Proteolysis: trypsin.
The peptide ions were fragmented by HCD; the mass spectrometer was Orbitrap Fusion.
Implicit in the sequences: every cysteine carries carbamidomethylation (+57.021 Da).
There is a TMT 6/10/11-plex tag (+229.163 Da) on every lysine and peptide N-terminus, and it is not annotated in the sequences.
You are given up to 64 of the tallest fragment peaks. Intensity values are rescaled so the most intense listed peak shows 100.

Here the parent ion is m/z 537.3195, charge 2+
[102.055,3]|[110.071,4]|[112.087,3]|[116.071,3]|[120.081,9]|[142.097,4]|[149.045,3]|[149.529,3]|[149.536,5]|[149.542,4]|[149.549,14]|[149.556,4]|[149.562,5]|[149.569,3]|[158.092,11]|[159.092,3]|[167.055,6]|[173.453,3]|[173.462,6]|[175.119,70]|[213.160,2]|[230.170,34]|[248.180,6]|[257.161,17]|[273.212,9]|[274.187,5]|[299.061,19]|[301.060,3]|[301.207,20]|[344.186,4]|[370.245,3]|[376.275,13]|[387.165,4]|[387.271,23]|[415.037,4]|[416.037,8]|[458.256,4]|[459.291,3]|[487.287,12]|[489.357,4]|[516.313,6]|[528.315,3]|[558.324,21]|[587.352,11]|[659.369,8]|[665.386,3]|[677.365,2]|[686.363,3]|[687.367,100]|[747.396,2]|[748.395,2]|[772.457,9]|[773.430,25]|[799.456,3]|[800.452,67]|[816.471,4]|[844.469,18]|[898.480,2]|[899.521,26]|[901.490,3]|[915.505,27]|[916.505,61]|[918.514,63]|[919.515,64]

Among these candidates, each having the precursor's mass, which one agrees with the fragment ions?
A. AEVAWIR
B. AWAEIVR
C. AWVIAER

B.

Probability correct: 0.99
Annotation:
imm E 102.055
imm R-NH3 112.087
y1-NH3 158.092
imm W 159.092
y1 175.119
int(IV) 213.160
whole tag 230.170
y2-NH3 257.161
a1 273.212
y2 274.187
b1 301.207
y3-NH3 370.245
int(WAE) 387.165
y3 387.271
a2 459.291
b2 487.287
y4 516.313
p-H2O++ 528.315
b3 558.324
y5 587.352
a4 659.369
b4 687.367
a5 772.457
y6 773.430
b5 800.452
b6 899.521